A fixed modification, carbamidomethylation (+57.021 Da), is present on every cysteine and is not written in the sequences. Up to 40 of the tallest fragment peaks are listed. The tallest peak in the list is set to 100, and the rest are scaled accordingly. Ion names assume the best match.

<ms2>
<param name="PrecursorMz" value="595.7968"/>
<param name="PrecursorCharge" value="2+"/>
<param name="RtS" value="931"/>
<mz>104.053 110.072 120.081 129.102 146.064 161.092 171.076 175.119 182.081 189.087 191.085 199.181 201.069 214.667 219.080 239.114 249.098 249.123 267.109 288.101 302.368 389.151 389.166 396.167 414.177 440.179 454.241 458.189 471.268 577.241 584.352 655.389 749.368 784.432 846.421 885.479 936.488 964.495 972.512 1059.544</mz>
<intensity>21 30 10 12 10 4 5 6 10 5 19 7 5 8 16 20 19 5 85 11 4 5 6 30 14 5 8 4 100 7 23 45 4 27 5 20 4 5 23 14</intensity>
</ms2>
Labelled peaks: 175.119 y1 +R, 471.268 y4 +PQA, 584.352 y5 +I, 655.389 y6 +A, 784.432 y7 +E, 885.479 y8 +T, 972.512 y9 +S, 1059.544 y10 +S, 219.080 b2 +MS, 454.241 y4-NH3, 201.069 b2-H2O, 288.101 b3-H2O, 389.151 b4-H2O, 191.085 a2, 161.092 int(ST-CO), 171.076 int(ST-H2O), 189.087 int(ST), 389.166 int(STEA), 104.053 immonium M
What it could be:
- MSSTEAIPQAR (prob. 99%)
Modifications: none
Share of listed intensity explained: 55%
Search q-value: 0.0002
Specificity: one end was not made by the enzyme
Residues whose order the peaks leave open: P8-A10

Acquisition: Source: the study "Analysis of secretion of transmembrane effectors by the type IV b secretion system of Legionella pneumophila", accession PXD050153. This sample is of Legionella pneumophila origin. Proteins were proteolysed with trypsin. Mass spectrometer: Q Exactive. Fragmentation method: HCD.